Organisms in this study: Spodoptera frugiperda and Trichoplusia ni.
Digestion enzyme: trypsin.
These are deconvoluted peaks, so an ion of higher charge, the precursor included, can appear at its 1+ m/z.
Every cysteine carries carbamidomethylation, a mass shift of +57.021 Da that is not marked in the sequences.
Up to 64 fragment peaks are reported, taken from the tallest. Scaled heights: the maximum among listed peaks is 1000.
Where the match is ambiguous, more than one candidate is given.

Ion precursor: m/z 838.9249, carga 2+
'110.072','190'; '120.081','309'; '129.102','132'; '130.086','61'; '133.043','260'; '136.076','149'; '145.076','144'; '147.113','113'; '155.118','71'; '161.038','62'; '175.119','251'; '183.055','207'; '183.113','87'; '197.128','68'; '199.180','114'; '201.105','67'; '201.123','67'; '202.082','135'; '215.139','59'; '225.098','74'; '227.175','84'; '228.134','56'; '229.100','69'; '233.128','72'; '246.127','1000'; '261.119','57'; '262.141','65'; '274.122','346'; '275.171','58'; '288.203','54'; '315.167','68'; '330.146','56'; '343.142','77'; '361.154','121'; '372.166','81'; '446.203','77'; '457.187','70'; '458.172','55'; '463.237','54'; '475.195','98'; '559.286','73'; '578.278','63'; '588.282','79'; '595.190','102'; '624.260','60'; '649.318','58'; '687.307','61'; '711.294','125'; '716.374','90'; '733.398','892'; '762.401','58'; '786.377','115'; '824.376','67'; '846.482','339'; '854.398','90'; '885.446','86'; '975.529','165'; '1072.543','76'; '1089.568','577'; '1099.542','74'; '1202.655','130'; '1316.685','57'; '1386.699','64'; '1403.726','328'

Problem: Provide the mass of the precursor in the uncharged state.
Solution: Neutral mass = 2 × (m/z − 1.00728) = 1675.835 Da.

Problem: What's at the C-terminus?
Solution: Arginine, symbol R.

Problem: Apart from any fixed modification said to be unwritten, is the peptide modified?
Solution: No, none.

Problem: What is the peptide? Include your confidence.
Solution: CISNINELPSFNIR
Confidence: secure, 99%

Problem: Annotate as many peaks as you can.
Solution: 175.119 -> y1 +R | 288.203 -> y2 +I | 733.398 -> y6 | 846.482 -> y7 +L | 975.529 -> y8 +E | 1089.568 -> y9 +N | 1202.655 -> y10 +I | 1316.685 -> y11 +N | 1403.726 -> y12 +S | 274.122 -> b2 +CI | 361.154 -> b3 +S | 475.195 -> b4 +N | 588.282 -> b5 +I | 716.374 -> y6-NH3 | 1072.543 -> y9-NH3 | 1386.699 -> y12-NH3 | 343.142 -> b3-H2O | 457.187 -> b4-H2O | 458.172 -> b4-NH3 | 133.043 -> a1 | 246.127 -> a2 | 183.113 -> internal-IS-H2O | 201.123 -> internal-IS | 202.082 -> internal-SN | 228.134 -> internal-NI | 315.167 -> internal-ISN | 446.203 -> internal-PSFN | 559.286 -> internal-PSFNI | 120.081 -> F immonium